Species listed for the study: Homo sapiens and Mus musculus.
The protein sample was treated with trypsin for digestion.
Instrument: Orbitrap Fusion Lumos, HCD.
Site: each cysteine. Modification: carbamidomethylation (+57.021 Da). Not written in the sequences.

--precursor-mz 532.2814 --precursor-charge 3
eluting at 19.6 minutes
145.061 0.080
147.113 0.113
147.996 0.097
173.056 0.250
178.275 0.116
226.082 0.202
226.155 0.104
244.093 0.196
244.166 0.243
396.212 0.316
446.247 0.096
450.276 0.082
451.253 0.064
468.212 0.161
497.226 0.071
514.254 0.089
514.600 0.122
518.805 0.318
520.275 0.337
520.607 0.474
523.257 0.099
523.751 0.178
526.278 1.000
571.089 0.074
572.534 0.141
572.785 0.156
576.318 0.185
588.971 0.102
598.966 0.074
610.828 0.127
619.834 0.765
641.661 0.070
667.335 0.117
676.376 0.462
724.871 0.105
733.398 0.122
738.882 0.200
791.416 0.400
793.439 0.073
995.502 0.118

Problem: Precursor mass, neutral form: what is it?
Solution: The expression (m/z − 1.00728) × 3 evaluates to 1593.822 Da.

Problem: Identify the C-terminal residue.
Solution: Lysine, symbol K.

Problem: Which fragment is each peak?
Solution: {"y1": 147.113, "y2": 244.166, "y8²⁺": 450.276, "y9²⁺": 518.805, "y10²⁺": 576.318, "y11²⁺": 619.834, "y12²⁺": 676.376, "y12³⁺": 451.253, "y13²⁺": 733.398, "b2": 244.093, "b13²⁺": 724.871, "y2-H2O": 226.155, "y11-H2O²⁺": 610.828, "b2-H2O": 226.082, "b12-H2O²⁺": 667.335, "p-H2O³⁺": 526.278, "internal-GS": 145.061}

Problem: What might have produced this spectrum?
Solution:
#1 ENLSDHLRNGSKPK	99%